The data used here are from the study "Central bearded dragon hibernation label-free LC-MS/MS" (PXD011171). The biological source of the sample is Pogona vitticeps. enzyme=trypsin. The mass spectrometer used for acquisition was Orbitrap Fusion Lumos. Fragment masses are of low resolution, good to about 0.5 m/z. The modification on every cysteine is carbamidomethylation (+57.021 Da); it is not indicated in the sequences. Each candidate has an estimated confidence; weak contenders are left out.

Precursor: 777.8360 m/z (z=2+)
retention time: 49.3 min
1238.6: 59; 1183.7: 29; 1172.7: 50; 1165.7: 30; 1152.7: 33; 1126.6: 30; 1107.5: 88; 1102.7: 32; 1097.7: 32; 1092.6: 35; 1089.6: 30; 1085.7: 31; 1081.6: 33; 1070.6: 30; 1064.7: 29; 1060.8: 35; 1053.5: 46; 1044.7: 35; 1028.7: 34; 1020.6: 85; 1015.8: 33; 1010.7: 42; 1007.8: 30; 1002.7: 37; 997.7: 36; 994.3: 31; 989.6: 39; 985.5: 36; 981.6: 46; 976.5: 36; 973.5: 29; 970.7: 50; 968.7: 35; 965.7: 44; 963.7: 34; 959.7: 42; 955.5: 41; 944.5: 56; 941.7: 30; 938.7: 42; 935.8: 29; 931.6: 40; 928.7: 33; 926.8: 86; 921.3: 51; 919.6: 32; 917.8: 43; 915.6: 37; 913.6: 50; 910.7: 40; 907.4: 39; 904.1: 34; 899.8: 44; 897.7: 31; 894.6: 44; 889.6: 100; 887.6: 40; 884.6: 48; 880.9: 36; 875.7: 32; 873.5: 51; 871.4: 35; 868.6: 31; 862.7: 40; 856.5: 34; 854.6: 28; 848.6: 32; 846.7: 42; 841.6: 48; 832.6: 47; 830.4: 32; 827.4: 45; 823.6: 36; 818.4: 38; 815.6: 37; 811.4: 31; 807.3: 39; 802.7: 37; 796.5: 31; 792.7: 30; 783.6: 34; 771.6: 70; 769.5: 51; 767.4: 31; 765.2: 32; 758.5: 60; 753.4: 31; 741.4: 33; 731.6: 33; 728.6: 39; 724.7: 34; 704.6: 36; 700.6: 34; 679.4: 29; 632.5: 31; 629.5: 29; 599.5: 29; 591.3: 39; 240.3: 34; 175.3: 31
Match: MGQMSMGGAIGMNNR
Probability correct: 90%
Could also be: none
Precursor mass error: +0.2 ppm
Intensity explained: 11%
Cleavages seen: 7 of 14
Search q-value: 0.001
Protein: Non-POU domain-containing octamer-binding protein isoform X1 (NONO, A0A6J0TT90)
Position in protein: 394-408
Precursor neutral mass: 1553.657 Da
Order taken from the database: M1-Q3, G8-I10, G11-N14
Interpreted peaks: 175.3 is y1, 591.3 is y5, 832.6 is y8, 889.6 is y9, 1020.6 is y10, 1107.5 is y11, 1238.6 is y12